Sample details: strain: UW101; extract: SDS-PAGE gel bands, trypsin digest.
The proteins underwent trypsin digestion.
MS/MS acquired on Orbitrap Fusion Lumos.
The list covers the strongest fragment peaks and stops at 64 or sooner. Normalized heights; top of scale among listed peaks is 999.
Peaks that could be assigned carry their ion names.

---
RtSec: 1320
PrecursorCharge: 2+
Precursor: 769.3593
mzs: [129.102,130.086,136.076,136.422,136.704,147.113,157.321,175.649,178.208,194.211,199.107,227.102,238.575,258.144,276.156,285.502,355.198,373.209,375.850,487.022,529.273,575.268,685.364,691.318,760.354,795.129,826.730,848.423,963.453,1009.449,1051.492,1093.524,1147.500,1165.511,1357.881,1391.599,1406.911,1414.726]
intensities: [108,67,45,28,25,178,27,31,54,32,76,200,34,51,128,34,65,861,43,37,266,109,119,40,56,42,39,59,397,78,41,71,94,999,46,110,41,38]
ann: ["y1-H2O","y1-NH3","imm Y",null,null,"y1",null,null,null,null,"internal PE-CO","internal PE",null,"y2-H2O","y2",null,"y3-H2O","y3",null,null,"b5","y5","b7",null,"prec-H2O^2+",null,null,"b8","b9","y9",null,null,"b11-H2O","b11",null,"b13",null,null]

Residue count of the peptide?
14 amino acid residues.

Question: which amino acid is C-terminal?
Lysine [K].

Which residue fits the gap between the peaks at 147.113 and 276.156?
A difference of 129.043 is observed; it matches glutamate (E), residue mass 129.043.

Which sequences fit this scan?
  GTRVDGVYDSDPEK [99%]